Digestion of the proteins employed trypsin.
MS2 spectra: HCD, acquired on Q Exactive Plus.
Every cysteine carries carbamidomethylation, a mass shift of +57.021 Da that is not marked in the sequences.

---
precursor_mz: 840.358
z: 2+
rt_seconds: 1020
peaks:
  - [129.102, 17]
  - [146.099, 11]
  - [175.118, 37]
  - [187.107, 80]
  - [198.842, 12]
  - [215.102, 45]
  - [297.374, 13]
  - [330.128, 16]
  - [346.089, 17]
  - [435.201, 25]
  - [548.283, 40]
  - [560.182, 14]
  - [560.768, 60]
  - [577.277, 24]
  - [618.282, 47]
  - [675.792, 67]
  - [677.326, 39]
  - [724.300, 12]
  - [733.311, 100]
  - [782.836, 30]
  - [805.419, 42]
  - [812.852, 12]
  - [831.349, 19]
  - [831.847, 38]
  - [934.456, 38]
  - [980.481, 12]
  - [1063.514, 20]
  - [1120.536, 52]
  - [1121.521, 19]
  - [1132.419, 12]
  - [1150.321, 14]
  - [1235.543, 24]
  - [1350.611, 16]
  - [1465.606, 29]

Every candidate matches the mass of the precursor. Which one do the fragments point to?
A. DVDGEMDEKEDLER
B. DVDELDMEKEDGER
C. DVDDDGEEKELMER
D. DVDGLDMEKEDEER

C, i.e. DVDDDGEEKELMER.

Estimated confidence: 99%
Fragment annotation: 733.311: y12 2+, 187.107: a2, 675.792: y11 2+, 560.768: y9 2+, 1120.536: y9, 618.282: y10 2+, 215.102: b2, 805.419: y6, 548.283: y4, 677.326: y5, 831.847: prec-NH3 2+, 934.456: y7, 175.118: y1, 782.836: y13 2+, 1465.606: y12, 435.201: y3, 1235.543: y10, 1063.514: y8, 831.349: prec-H2O 2+, 346.089: internal DDD, 330.128: b3, 560.182: b5, 724.300: y12-H2O 2+, 1132.419: b10